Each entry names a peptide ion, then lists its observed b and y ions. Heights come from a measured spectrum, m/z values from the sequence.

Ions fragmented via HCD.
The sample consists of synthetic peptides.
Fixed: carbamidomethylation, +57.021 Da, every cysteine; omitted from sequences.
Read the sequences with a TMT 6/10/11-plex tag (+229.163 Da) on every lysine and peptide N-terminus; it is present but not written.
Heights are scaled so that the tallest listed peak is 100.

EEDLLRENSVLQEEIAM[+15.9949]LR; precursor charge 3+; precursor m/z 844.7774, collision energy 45
175.119 58 y1
288.203 21 y2
359.213 18 b1
488.255 14 b2
493.279 6 b6²⁺
506.276 3 y4
557.801 2 b7²⁺
603.282 100 b3
614.822 6 b8²⁺
619.360 1 y5
658.338 24 b9²⁺
707.872 26 b10²⁺
716.366 52 b4
764.414 20 b11²⁺
828.444 29 b12²⁺
829.450 34 b5
892.965 21 b13²⁺
957.486 20 b14²⁺
1005.503 1 y8
1014.028 2 b15²⁺
1114.594 2 b7
1228.637 2 b8
1315.669 2 b9
1414.738 3 b10
1527.822 3 b11

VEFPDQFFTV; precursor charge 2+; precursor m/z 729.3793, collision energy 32
118.086 3 y1
219.134 38 y2
329.239 8 b1
366.202 4 y3
458.281 19 b2
605.350 82 b3
702.402 2 b4
817.429 42 b5
945.488 100 b6
1092.556 47 b7
1239.625 12 b8

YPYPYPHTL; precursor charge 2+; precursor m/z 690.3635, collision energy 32
132.102 1 y1
233.150 3 y2
370.208 6 y3
393.234 34 b1
467.261 27 y4
490.286 4 b2
574.292 19 b7²⁺
624.816 15 b8²⁺
630.325 2 y5
653.350 57 b3
727.377 5 y6
750.402 3 b4
913.466 100 b5
987.493 4 y8
1010.518 2 b6
1147.577 1 b7

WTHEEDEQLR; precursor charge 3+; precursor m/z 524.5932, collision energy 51
175.119 79 y1
288.203 14 y2
327.682 12 b3²⁺
392.203 5 b4²⁺
416.250 100 b1
456.724 2 b5²⁺
514.238 5 b6²⁺
517.297 65 b2
545.304 23 y4
654.356 7 b3
660.331 9 y5
789.374 5 y6
918.416 5 y7

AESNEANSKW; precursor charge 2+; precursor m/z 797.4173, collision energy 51
205.097 1 y1
301.207 100 b1
430.250 90 b2
517.282 37 b3
562.355 8 y2
631.325 43 b4
649.387 5 y3
760.367 31 b5
763.430 2 y4
831.405 8 b6
834.467 2 y5
945.448 6 b7

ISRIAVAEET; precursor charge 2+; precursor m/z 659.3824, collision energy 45
120.066 100 y1
249.108 9 y2
343.254 88 b1
385.758 85 b5²⁺
430.286 38 b2
435.292 74 b6²⁺
470.811 56 b7²⁺
535.332 68 b8²⁺
586.387 44 b3
599.853 15 b9²⁺
699.471 9 b4
770.509 32 b5
869.577 24 b6
940.614 15 b7
975.511 12 y9
1069.657 12 b8

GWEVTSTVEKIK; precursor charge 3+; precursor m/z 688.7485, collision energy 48
287.192 69 b1
376.276 72 y1
423.812 6 y3²⁺
473.271 41 b2
488.334 4 y4²⁺
489.360 28 y2
602.314 100 b3
701.382 32 b4
802.430 16 b5
846.618 6 y3
889.462 8 b6
975.660 4 y4
990.509 8 b7
1074.729 2 y5
1089.578 3 b8
1218.620 6 b9
1262.808 2 y7

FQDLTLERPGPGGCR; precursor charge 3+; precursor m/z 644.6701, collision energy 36
175.119 35 y1
273.626 4 y5²⁺
350.663 12 y7²⁺
377.239 12 b1
428.714 19 y8²⁺
493.235 4 y9²⁺
505.297 12 b2
546.245 12 y5
603.267 12 y6
616.845 38 b8²⁺
620.324 85 b3
656.843 85 y12²⁺
693.883 4 b10²⁺
700.320 100 y7
714.357 8 y13²⁺
733.408 23 b4
770.920 4 b12²⁺
778.386 15 y14²⁺
799.430 12 b13²⁺
834.456 35 b5
879.446 19 b14²⁺
947.540 15 b6
1076.583 15 b7

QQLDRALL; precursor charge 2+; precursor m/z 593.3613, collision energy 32
132.102 9 y1
245.186 18 y2
358.229 40 b1
435.753 93 b5²⁺
471.272 39 b6²⁺
472.324 100 y4
486.287 29 b2
527.814 91 b7²⁺
587.351 10 y5
599.371 30 b3
700.435 15 y6
714.398 92 b4
828.494 45 y7

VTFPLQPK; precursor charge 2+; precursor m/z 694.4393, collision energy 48
329.239 78 b1
376.276 31 y1
430.286 70 b2
473.328 100 y2
577.355 34 b3
601.387 3 y3
674.407 5 b4
714.471 2 y4
787.492 4 b5
811.524 5 y5
915.550 1 b6

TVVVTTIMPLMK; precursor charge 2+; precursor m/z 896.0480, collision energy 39
331.218 68 b1
376.276 55 y1
430.286 92 b2
507.316 37 y2
529.355 98 b3
620.400 5 y3
628.423 48 b4
717.453 100 y4
729.471 24 b5
830.518 23 b6
848.494 33 y5
943.603 14 b7
961.578 7 y6
1062.625 8 y7
1074.643 12 b8
1163.673 11 y8
1262.741 6 y9
1361.810 3 y10
1460.878 2 y11